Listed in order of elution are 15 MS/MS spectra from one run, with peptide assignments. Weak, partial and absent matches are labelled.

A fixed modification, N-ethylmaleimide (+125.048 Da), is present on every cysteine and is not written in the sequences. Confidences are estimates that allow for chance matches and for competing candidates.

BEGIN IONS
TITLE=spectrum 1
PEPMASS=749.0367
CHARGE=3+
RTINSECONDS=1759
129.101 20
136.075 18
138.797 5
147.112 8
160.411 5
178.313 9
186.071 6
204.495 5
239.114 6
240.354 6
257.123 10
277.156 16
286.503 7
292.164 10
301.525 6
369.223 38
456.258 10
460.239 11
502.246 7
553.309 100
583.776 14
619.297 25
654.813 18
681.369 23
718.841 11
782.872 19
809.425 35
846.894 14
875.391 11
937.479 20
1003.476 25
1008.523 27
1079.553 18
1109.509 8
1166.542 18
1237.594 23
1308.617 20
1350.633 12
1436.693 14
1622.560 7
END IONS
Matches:
1. KYPPSTGSGGAYAAQQQPSPPR (90%)
Calculated mass: 2244.0923 Da
Mass error: -1.8 ppm
Peaks accounted for:
| m/z | ion |
|---|---|
| 553.309 | y5 |
| 369.223 | y3 |
| 809.425 | y7 |
| 1008.523 | y9 |
| 1003.476 | b11 |
| 619.297 | b13(2+) |
| 1237.594 | b13 |
| 681.369 | y6 |
| 937.479 | y8 |
| 1308.617 | b14 |
| 782.872 | b16(2+) |
| 1166.542 | b12 |
| 654.813 | b14(2+) |
| 136.075 | imm. Y |
| 1079.553 | y10 |
| 277.156 | y5(2+) |
| 1436.693 | b15 |
| 846.894 | b17(2+) |
| 583.776 | b12(2+) |
| 460.239 | y8-18(2+) |
| 718.841 | b15(2+) |
| 456.258 | y4 |
| 292.164 | b2 |
| 257.123 | internal QQ |
| 502.246 | b11(2+) |

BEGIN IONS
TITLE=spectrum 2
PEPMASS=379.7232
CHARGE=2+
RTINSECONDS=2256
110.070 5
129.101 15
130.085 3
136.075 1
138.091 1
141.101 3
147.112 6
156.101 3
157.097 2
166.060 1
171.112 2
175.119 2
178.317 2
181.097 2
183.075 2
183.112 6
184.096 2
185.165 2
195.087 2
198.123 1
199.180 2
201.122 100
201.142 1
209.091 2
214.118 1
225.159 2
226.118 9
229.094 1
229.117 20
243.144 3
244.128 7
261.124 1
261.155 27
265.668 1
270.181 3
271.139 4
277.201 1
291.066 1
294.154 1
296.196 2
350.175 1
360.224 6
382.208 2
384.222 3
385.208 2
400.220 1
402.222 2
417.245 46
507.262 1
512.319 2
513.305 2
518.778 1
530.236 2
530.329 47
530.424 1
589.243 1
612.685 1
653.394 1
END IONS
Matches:
1. DLIGVNK (98%)
Calculated mass: 757.4334 Da
Mass error: -2.0 ppm
Peaks accounted for:
| m/z | ion |
|---|---|
| 201.122 | a2 |
| 530.329 | y5 |
| 417.245 | y4 |
| 261.155 | y2 |
| 229.117 | b2 |
| 129.101 | y1-18 |
| 244.128 | y2-17 |
| 147.112 | y1 |
| 360.224 | y3 |
| 271.139 | internal GVN |
| 243.144 | y2-18 |
| 130.085 | y1-17 |
| 384.222 | internal IGVN |
| 270.181 | internal IGV |
| 157.097 | internal GV |
| 171.112 | internal IG |
| 513.305 | y5-17 |
| 265.668 | y5(2+) |
| 214.118 | internal VN |
| 400.220 | y4-17 |

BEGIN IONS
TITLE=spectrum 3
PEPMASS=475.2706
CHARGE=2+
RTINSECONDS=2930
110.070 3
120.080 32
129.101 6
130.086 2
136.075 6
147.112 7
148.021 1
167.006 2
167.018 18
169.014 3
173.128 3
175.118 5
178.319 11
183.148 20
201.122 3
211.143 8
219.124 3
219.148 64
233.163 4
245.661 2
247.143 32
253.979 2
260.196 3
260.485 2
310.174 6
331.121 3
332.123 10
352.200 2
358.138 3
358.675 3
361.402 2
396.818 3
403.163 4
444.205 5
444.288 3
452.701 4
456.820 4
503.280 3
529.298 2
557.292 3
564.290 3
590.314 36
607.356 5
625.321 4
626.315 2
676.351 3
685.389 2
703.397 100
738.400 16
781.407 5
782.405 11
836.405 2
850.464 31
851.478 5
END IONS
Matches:
1. VFLSENLK (99%)
Calculated mass: 948.5280 Da
Mass error: -1.5 ppm
Peaks accounted for:
| m/z | ion |
|---|---|
| 703.397 | y6 |
| 219.148 | a2 |
| 590.314 | y5 |
| 120.080 | imm. F |
| 247.143 | b2 |
| 850.464 | y7 |
| 147.112 | y1 |
| 129.101 | y1-18 |
| 444.205 | internal LSEN |
| 201.122 | internal LS |
| 503.280 | y4 |
| 173.128 | internal LS-28 |
| 260.196 | y2 |
| 331.121 | internal SEN |
| 685.389 | y6-18 |
| 352.200 | y6(2+) |
| 130.086 | y1-17 |

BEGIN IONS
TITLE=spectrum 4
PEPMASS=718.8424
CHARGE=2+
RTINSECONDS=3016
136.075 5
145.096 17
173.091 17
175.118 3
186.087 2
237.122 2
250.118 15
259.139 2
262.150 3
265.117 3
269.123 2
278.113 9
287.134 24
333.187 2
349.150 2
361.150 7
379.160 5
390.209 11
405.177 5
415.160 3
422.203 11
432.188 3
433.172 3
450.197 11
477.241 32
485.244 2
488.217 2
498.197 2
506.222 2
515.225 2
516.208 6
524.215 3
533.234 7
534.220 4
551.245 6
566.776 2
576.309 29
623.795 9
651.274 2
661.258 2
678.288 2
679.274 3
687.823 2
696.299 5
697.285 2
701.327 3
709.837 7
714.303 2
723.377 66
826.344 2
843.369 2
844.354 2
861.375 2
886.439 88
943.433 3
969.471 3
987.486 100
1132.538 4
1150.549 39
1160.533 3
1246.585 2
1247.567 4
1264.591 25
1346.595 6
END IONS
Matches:
1. TANYTYFVSGASR (99%)
Calculated mass: 1435.6732 Da
Mass error: -2.0 ppm
Organism: Rhodotorula toruloides
Peaks accounted for:
| m/z | ion |
|---|---|
| 987.486 | y9 |
| 886.439 | y8 |
| 723.377 | y7 |
| 1150.549 | y10 |
| 477.241 | y5 |
| 576.309 | y6 |
| 1264.591 | y11 |
| 287.134 | b3 |
| 145.096 | a2 |
| 173.091 | b2 |
| 250.118 | internal NY-28 |
| 422.203 | a4 |
| 450.197 | b4 |
| 390.209 | y4 |
| 278.113 | internal NY |
| 623.795 | y11-18(2+) |
| 533.234 | b5-18 |
| 361.150 | internal NYT-18 |
| 709.837 | precursor-18(2+) |
| 551.245 | b5 |
| 696.299 | b6-18 |
| 136.075 | imm. Y |
| 379.160 | internal NYT |
| 534.220 | b5-17 |
| 1247.567 | y11-17 |
| 1132.538 | y10-18 |
| 432.188 | b4-18 |
| 175.118 | y1 |
| 262.150 | y2 |
| 433.172 | b4-17 |
| 969.471 | y9-18 |
| 265.117 | internal YT |
| 1246.585 | y11-18 |
| 697.285 | b6-17 |
| 714.303 | b6 |
| 861.375 | b7 |
| 269.123 | b3-18 |
| 843.369 | b7-18 |
| 485.244 | y9-18(2+) |
| 186.087 | internal AN |
| 259.139 | a3 |
| 333.187 | y3 |
| 844.354 | b7-17 |
| 349.150 | internal ANY |
| 237.122 | internal YT-28 |
| 566.776 | y10-18(2+) |

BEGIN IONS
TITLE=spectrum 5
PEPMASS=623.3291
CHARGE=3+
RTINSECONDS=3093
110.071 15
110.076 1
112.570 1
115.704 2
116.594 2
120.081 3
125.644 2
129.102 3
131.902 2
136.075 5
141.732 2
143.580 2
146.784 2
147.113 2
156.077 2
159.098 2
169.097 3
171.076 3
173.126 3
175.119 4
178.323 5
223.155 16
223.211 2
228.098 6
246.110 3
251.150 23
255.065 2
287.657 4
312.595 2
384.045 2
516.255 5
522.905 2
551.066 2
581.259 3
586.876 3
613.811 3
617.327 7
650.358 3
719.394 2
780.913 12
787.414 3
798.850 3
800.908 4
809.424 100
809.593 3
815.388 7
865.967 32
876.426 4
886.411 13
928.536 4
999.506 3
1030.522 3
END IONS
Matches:
1. HLGPVNTITFVDENRR (90%)
Calculated mass: 1866.9700 Da
Mass error: -2.4 ppm
Peaks accounted for:
| m/z | ion |
|---|---|
| 809.424 | y14(2+) |
| 865.967 | y15(2+) |
| 251.150 | b2 |
| 223.155 | a2 |
| 110.071 | imm. H |
| 780.913 | y13(2+) |
| 617.327 | precursor-18(3+) |
| 287.657 | y4(2+) |
| 175.119 | y1 |
| 800.908 | y14-17(2+) |
| 120.081 | imm. F |
| 719.394 | b7 |

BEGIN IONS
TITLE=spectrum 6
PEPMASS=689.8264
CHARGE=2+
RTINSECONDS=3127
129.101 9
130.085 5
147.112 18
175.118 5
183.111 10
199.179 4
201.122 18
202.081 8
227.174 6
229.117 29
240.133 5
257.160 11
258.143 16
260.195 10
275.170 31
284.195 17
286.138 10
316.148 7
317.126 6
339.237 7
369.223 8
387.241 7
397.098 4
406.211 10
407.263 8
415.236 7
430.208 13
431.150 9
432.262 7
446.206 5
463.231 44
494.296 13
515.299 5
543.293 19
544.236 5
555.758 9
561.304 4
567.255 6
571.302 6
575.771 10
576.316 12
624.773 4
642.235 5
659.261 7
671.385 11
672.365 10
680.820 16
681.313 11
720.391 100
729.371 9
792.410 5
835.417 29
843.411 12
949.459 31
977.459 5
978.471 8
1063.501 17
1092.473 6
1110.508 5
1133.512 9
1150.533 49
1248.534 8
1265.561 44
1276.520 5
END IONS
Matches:
1. IDSNNDPESFLK (99%)
Calculated mass: 1377.6412 Da
Mass error: -2.2 ppm
Peaks accounted for:
| m/z | ion |
|---|---|
| 720.391 | y6 |
| 1150.533 | y10 |
| 1265.561 | y11 |
| 949.459 | y8 |
| 229.117 | b2 |
| 835.417 | y7 |
| 147.112 | y1 |
| 201.122 | a2 |
| 1063.501 | y9 |
| 680.820 | precursor-18(2+) |
| 494.296 | y4 |
| 681.313 | precursor-17(2+) |
| 260.195 | y2 |
| 575.771 | y10(2+) |
| 431.150 | internal DSNN |
| 1133.512 | y10-17 |
| 129.101 | y1-18 |
| 202.081 | internal SN |
| 1248.534 | y11-17 |
| 407.263 | y3 |
| 659.261 | b6 |
| 316.148 | b3 |
| 567.255 | y10-17(2+) |
| 642.235 | b6-17 |
| 130.085 | y1-17 |
| 544.236 | b5 |
| 624.773 | y11-17(2+) |

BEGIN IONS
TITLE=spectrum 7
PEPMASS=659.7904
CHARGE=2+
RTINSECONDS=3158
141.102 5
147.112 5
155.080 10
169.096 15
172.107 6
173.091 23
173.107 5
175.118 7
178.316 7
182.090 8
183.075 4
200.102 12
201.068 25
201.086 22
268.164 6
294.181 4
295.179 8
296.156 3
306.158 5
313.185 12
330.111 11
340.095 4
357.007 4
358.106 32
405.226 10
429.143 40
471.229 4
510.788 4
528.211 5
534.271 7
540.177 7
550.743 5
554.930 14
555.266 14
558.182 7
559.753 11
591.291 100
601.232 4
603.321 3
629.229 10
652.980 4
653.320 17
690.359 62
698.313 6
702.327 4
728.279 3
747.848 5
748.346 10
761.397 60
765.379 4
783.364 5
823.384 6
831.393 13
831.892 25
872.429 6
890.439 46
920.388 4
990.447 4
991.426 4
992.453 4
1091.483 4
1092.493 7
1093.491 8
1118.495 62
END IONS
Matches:
1. AECEAVGEVMR (99%)
Calculated mass: 1317.5693 Da
Mass error: -2.3 ppm
Peaks accounted for:
| m/z | ion |
|---|---|
| 591.291 | y5 |
| 1118.495 | y9 |
| 690.359 | y6 |
| 761.397 | y7 |
| 890.439 | y8 |
| 429.143 | b3 |
| 358.106 | internal EC |
| 173.091 | a2 |
| 201.086 | b2 |
| 330.111 | internal EC-28 |
| 559.753 | y9(2+) |
| 629.229 | b5 |
| 405.226 | y3 |
| 558.182 | b4 |
| 534.271 | y4 |
| 175.118 | y1 |
| 540.177 | b4-18 |
| 872.429 | y8-18 |
| 306.158 | y2 |
| 528.211 | internal CEAV |
| 550.743 | y9-18(2+) |
| 340.095 | internal EC-18 |
| 183.075 | b2-18 |

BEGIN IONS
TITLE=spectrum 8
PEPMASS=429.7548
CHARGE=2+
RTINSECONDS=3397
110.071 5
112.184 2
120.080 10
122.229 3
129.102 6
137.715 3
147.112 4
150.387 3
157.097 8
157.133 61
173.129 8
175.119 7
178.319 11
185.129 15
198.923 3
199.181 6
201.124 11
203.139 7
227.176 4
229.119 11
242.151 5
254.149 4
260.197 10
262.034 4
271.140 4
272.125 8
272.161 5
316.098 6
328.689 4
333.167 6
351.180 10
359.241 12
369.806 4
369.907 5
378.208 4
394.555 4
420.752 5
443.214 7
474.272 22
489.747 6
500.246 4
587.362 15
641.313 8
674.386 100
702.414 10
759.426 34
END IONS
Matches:
1. ALSLDALR (95%)
Calculated mass: 857.4971 Da
Mass error: -2.3 ppm
Peaks accounted for:
| m/z | ion |
|---|---|
| 674.386 | y6 |
| 157.133 | a2 |
| 474.272 | y4 |
| 185.129 | b2 |
| 359.241 | y3 |
| 229.119 | internal LD |
| 201.124 | internal LS |
| 173.129 | internal LS-28 |
| 175.119 | y1 |
| 272.161 | b3 |
| 420.752 | precursor-18(2+) |
| 328.689 | y6-18(2+) |
| 254.149 | b3-18 |

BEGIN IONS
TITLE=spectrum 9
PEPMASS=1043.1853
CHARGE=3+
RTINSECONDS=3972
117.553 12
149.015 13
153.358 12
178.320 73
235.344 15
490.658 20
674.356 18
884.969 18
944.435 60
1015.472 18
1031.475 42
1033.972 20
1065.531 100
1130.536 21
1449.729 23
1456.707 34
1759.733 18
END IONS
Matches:
1. QTPIADMQLPPHQLTPSAAVSPAPTNDSSR (60%)
Peaks accounted for:
| m/z | ion |
|---|---|
| 1065.531 | y21(2+) |
| 944.435 | y9 |
| 1031.475 | y10 |
| 1456.707 | y15 |
| 1449.729 | y28(2+) |
| 1130.536 | y11 |
| 884.969 | b16(2+) |

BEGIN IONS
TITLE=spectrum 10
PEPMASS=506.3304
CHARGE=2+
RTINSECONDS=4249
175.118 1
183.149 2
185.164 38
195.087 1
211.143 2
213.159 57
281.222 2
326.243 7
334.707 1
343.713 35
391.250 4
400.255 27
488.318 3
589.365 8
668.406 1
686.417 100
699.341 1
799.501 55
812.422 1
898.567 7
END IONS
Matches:
1. IVLPTSIIR (99%)
Calculated mass: 1010.6488 Da
Mass error: -2.5 ppm
Peaks accounted for:
| m/z | ion |
|---|---|
| 686.417 | y6 |
| 213.159 | b2 |
| 799.501 | y7 |
| 185.164 | a2 |
| 343.713 | y6(2+) |
| 400.255 | y7(2+) |
| 589.365 | y5 |
| 326.243 | b3 |
| 898.567 | y8 |
| 391.250 | y7-18(2+) |
| 488.318 | y4 |
| 211.143 | internal LP |
| 183.149 | internal LP-28 |
| 175.118 | y1 |
| 668.406 | y6-18 |
| 334.707 | y6-18(2+) |

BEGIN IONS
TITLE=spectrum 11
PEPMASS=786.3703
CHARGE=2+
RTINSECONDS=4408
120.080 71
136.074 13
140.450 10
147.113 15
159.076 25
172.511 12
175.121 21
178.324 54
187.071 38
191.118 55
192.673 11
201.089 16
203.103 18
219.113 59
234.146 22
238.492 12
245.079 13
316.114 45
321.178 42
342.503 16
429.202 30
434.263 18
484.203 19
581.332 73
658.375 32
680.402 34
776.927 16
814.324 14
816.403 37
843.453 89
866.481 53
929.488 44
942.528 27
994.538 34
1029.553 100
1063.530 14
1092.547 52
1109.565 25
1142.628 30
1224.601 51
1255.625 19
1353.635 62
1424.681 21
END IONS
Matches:
1. FAEDDQWVFLSSK (99%)
Calculated mass: 1570.7304 Da
Mass error: -2.8 ppm
Peaks accounted for:
| m/z | ion |
|---|---|
| 581.332 | y5 |
| 120.080 | imm. F |
| 1353.635 | y11 |
| 219.113 | b2 |
| 191.118 | a2 |
| 866.481 | y7 |
| 1092.547 | y9-17 |
| 1224.601 | y10 |
| 316.114 | internal AED |
| 321.178 | y3 |
| 680.402 | y6 |
| 994.538 | y8 |
| 1109.565 | y9 |
| 234.146 | y2 |
| 1424.681 | y12 |
| 434.263 | y4 |
| 201.089 | internal AE |
| 147.113 | y1 |
| 245.079 | internal ED |

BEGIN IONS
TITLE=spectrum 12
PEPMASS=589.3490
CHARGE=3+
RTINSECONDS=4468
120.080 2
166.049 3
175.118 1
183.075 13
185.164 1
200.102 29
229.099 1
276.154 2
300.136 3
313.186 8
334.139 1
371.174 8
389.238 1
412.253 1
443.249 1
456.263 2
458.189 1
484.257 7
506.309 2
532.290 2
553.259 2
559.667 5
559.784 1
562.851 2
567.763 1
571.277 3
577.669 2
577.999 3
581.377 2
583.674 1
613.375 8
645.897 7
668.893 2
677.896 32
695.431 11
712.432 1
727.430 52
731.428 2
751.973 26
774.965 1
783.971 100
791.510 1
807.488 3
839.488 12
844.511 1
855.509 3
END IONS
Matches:
1. AQLVETIRPILPM(ox)IR (99%)
Calculated mass: 1765.0284 Da
Mass error: -1.8 ppm
Peaks accounted for:
| m/z | ion |
|---|---|
| 783.971 | y13(2+) |
| 727.430 | y12(2+) |
| 677.896 | y11(2+) |
| 200.102 | b2 |
| 751.973 | y13-64(2+) |
| 183.075 | b2-17 |
| 839.488 | y14-17(2+) |
| 695.431 | y12-64(2+) |
| 313.186 | b3 |
| 613.375 | y10(2+) |
| 645.897 | y11-64(2+) |
| 855.509 | y7 |
| 456.263 | b8(2+) |
| 562.851 | y9(2+) |
| 668.893 | y11-18(2+) |
| 581.377 | y5-64 |
| 532.290 | y4 |
| 506.309 | y8(2+) |
| 583.674 | precursor-17(3+) |
| 791.510 | y7-64 |
| 774.965 | y13-18(2+) |
| 175.118 | y1 |
| 412.253 | b4 |
| 443.249 | internal LVET |

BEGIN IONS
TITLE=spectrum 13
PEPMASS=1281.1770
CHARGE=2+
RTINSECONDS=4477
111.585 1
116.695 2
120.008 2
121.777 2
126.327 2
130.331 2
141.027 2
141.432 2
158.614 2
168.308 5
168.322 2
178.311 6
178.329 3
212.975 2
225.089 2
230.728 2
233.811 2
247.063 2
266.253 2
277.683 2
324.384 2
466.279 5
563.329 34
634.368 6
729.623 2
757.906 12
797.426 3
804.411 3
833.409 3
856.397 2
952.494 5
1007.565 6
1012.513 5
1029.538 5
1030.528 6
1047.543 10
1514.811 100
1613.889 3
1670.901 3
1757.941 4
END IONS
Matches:
1. LTSFLNQSGVPPAQNPLYAPPPPR (90%)
Calculated mass: 2560.3438 Da
Mass error: -1.7 ppm
Peaks accounted for:
| m/z | ion |
|---|---|
| 1514.811 | y14 |
| 563.329 | y5 |
| 757.906 | y14(2+) |
| 1047.543 | b10 |
| 1007.565 | y9 |
| 634.368 | y6 |
| 1030.528 | b10-17 |
| 466.279 | y4 |
| 1029.538 | b10-18 |
| 1757.941 | y17 |
| 797.426 | y7 |
| 1613.889 | y15 |
| 1670.901 | y16 |
| 804.411 | b7 |

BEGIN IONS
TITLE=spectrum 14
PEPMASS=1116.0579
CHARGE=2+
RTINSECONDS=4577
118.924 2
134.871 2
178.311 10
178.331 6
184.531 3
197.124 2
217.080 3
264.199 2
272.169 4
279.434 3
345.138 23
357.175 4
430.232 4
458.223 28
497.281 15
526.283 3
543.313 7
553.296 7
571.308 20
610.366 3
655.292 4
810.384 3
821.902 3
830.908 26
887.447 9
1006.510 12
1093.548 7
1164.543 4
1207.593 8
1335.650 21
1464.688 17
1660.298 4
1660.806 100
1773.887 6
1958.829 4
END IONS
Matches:
1. TDQLLPVEGANSPCALPQPR (99%)
Calculated mass: 2230.1052 Da
Mass error: -1.8 ppm
Organism: Rhodotorula toruloides
Peaks accounted for:
| m/z | ion |
|---|---|
| 1660.806 | y15 |
| 458.223 | b4 |
| 830.908 | y15(2+) |
| 345.138 | b3 |
| 1335.650 | y12 |
| 571.308 | b5 |
| 1464.688 | y13 |
| 497.281 | y4 |
| 1006.510 | y8 |
| 887.447 | y16(2+) |
| 1207.593 | y10 |
| 543.313 | a5 |
| 553.296 | b5-18 |
| 1093.548 | y9 |
| 1773.887 | y16 |
| 272.169 | y2 |
| 357.175 | internal DQL |
| 610.366 | y5 |
| 821.902 | y15-18(2+) |
| 217.080 | b2 |

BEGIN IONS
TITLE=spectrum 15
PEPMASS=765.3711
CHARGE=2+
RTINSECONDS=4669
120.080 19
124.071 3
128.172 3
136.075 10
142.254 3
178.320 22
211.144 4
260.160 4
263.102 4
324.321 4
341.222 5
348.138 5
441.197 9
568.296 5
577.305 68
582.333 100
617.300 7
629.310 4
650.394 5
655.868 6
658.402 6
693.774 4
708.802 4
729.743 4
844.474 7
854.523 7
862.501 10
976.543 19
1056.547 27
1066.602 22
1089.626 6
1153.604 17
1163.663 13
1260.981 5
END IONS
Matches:
1. FDNPPDWQEILR (90%)
Calculated mass: 1528.7310 Da
Mass error: -2.2 ppm
Peaks accounted for:
| m/z | ion |
|---|---|
| 577.305 | y9(2+) |
| 1056.547 | y8 |
| 120.080 | imm. F |
| 1153.604 | y9 |
| 844.474 | y6 |
| 568.296 | y9-18(2+) |
| 263.102 | b2 |
Probable co-eluting peptide: DDPLINPQLYLTK/2 at m/z 765.41, with b4 441.197, y7 862.501, y8 976.543, y9 1089.626

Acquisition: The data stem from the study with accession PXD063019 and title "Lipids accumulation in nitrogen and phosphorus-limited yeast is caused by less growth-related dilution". Species in the dataset: Yarrowia lipolytica and Rhodotorula toruloides. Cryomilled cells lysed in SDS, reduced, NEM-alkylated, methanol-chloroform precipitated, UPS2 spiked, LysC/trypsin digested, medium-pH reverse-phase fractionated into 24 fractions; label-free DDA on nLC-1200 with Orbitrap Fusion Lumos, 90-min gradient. Conditions of this sample: strain: IFO0880; material: cells; method: label-free data-dependent acquisition, Orbitrap Fusion Lumos. Protease for the digest: trypsin. Fragmentation was done with HCD.